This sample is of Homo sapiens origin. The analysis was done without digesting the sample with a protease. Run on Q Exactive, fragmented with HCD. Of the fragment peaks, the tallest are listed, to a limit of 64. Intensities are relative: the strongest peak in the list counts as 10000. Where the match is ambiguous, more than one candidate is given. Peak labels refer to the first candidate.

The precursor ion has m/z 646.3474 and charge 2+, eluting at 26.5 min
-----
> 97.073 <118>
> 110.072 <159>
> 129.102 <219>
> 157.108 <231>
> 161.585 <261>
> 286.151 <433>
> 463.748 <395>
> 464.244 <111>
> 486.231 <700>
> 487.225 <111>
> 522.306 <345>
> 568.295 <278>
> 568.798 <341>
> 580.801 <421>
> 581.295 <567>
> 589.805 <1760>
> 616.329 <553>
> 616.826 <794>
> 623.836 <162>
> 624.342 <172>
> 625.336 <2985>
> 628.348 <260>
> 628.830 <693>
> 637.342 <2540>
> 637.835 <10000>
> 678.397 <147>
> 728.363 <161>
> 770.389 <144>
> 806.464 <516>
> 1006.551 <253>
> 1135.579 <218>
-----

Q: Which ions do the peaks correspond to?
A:
ion	m/z
b2	286.151
b7²⁺	463.748
b4	486.231
y4	522.306
y9²⁺	568.295
y9²⁺ isotope	568.798
b9²⁺	580.801
precursor-H2O²⁺	637.342
precursor-NH3²⁺	637.835
y5	678.397
b6	770.389
y6	806.464
y8	1006.551
y9	1135.579

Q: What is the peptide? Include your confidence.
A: REAEQRRAYL (confidence 99%)